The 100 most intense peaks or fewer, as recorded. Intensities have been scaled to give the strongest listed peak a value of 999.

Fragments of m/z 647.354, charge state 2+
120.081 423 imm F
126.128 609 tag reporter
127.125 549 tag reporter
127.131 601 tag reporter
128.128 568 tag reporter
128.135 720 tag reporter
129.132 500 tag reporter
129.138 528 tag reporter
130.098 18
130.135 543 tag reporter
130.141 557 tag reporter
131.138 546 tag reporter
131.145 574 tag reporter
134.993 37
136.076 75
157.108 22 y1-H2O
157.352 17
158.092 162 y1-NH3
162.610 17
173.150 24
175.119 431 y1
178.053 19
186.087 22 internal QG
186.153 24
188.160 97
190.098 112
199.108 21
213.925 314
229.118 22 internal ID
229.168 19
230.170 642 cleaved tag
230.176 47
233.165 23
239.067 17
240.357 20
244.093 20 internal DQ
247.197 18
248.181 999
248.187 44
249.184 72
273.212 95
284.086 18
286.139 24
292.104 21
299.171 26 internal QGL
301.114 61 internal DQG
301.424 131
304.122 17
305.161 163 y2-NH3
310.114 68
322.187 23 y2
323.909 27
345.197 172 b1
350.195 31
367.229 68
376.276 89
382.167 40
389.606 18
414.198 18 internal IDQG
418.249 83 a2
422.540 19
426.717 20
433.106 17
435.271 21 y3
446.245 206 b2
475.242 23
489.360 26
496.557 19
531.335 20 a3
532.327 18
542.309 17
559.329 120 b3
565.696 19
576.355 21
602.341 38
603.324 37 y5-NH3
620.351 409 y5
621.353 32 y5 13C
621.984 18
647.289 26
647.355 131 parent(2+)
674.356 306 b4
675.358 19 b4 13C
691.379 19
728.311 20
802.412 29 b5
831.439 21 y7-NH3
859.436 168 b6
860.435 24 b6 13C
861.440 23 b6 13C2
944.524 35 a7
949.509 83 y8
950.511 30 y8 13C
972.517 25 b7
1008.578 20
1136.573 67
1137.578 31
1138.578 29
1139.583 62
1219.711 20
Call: (+229.16)-DTIDQGLFR (high, 99%)
Intensity explained: 76%
Bonds covered: 8 of 8
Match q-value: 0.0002
Organism: Mus musculus
Measured neutral mass: 1292.693 Da

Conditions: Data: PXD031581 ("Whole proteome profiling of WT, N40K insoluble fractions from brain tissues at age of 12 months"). The sample originates from Mus musculus. Sample conditions: run type: fraction series; material: hippocampus; time: 12 months of age; extract: RIPA-insoluble fraction (8 M urea, 2% SDS); tmt mix: wild type and N40K transgenic; fraction: 36. Proteolysis: trypsin. Peptides were fragmented with HCD and the spectra were recorded on Q Exactive HF.